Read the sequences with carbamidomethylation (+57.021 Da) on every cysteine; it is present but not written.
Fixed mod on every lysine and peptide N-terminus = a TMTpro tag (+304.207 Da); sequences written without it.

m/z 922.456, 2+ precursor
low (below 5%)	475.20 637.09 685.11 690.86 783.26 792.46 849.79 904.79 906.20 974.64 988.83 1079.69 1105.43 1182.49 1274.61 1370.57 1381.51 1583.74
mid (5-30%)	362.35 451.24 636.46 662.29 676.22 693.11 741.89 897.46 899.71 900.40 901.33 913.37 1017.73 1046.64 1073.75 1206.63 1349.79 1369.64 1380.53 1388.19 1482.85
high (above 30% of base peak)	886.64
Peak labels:
362.35 y(3)+
475.20 y(4)+
1182.49 y(10)+
662.29 b(3)+
974.64 b(6)+
1105.43 b(7)+
1206.63 b(8)+
1369.64 b(9)+
1482.85 b(10)+
1583.74 b(11)+
913.37 prec-H2O++
1370.57 b(9)+ iso1
Likeliest peptide: ELDPTNMTYITNQ (99%)
Modified residues: only the fixed ones; Elemental formula: C73[13C]7H127N17[15N]2O28S; Backbone bonds with an ion: 7 of 12; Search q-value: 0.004; Source protein: Stress-induced-phosphoprotein 1 (STIP1, P31948); Protein positions: 253-265

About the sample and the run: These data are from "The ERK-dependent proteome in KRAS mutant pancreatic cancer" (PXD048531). Species: Homo sapiens. The study maps ERK-dependent protein and phosphosite changes in KRAS mutant pancreatic cancer cell lines treated with the selective ERK1/2 inhibitor SCH772984 or DMSO for 1 and 24 h. Each cell line forms one TMTpro 16-plex set (quadruplicates per condition and time), fractionated by high-pH reversed phase and analysed for global proteome and Fe-NTA/TiO2-enriched phosphoproteome. Urea lysis, reduction/alkylation, LysC/trypsin digestion, TMTpro 16-plex labelling, high-pH RP fractionation (24 proteome fractions; Fe-NTA then TiO2 phosphoenrichment), nanoLC C18 120 min on Orbitrap Fusion Lumos, SPS-MS3 for proteome, HCD MS2 for phosphoproteome. Conditions of this sample: material: cultured cells; health: pancreatic ductal adenocarcinoma (KRAS mutant); extract: total peptides (global proteome); multiplexed conditions: SCH772984 1 uM vs vehicle (DMSO), 1 h and 24 h; fraction: 15. Peptides were generated by digestion with trypsin. Setup: Orbitrap Fusion Lumos, CID. Fragment m/z values are accurate only to about 0.5.